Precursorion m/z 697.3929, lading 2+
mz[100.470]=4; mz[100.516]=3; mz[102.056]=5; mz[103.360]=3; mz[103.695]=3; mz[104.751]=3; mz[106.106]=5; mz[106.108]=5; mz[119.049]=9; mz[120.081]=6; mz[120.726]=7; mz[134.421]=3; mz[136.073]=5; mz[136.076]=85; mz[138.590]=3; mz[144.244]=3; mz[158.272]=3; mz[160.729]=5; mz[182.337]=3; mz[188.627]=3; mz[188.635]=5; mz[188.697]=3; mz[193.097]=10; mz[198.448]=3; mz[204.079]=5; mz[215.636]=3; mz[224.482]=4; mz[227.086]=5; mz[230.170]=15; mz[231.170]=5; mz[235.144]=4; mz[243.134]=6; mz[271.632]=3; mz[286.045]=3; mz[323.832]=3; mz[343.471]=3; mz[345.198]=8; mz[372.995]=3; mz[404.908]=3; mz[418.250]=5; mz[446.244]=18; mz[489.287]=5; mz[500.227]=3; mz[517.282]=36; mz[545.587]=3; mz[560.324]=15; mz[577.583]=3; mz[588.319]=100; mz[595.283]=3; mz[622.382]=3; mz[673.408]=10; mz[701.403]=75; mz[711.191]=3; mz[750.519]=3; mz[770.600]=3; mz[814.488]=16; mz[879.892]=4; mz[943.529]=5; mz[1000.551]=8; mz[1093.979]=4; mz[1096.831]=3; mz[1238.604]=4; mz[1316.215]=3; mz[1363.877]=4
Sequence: [+229.1629]-DTAALLEGYVL (confident, 99%)
Elemental formula: C61[13C]4H105N12[15N]O20 | Calculated mass: 1392.7703 Da | Mass error: +0.7 ppm | Backbone bonds with an ion: 9 of 10 | Neutral mass: 1392.771 Da | Termini: one end was not made by the enzyme | Order taken from the database: V10-L11
Assigned peaks:
mz[100.470]=4 unassigned; mz[100.516]=3 unassigned; mz[102.056]=5 imm. E; mz[103.360]=3 unassigned; mz[103.695]=3 unassigned; mz[104.751]=3 unassigned; mz[106.106]=5 unassigned; mz[106.108]=5 unassigned; mz[119.049]=9 unassigned; mz[120.081]=6 unassigned; mz[120.726]=7 unassigned; mz[134.421]=3 unassigned; mz[136.073]=5 unassigned; mz[136.076]=85 imm. Y; mz[138.590]=3 unassigned; mz[144.244]=3 unassigned; mz[158.272]=3 unassigned; mz[160.729]=5 unassigned; mz[182.337]=3 unassigned; mz[188.627]=3 unassigned; mz[188.635]=5 unassigned; mz[188.697]=3 unassigned; mz[193.097]=10 unassigned; mz[198.448]=3 unassigned; mz[204.079]=5 unassigned; mz[215.636]=3 unassigned; mz[224.482]=4 unassigned; mz[227.086]=5 unassigned; mz[230.170]=15 intact tag; mz[231.170]=5 y2; mz[235.144]=4 unassigned; mz[243.134]=6 LE internal; mz[271.632]=3 unassigned; mz[286.045]=3 unassigned; mz[323.832]=3 unassigned; mz[343.471]=3 unassigned; mz[345.198]=8 b1; mz[372.995]=3 unassigned; mz[404.908]=3 unassigned; mz[418.250]=5 a2; mz[446.244]=18 b2; mz[489.287]=5 a3; mz[500.227]=3 unassigned; mz[517.282]=36 b3; mz[545.587]=3 unassigned; mz[560.324]=15 a4; mz[577.583]=3 unassigned; mz[588.319]=100 b4; mz[595.283]=3 unassigned; mz[622.382]=3 unassigned; mz[673.408]=10 a5; mz[701.403]=75 b5; mz[711.191]=3 unassigned; mz[750.519]=3 unassigned; mz[770.600]=3 unassigned; mz[814.488]=16 b6; mz[879.892]=4 unassigned; mz[943.529]=5 b7; mz[1000.551]=8 b8; mz[1093.979]=4 unassigned; mz[1096.831]=3 unassigned; mz[1238.604]=4 unassigned; mz[1316.215]=3 unassigned; mz[1363.877]=4 unassigned

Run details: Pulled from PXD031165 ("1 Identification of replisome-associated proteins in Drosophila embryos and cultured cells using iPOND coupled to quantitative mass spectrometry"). Sample origin: Drosophila melanogaster. Protease used: trypsin. Peptides were fragmented with HCD.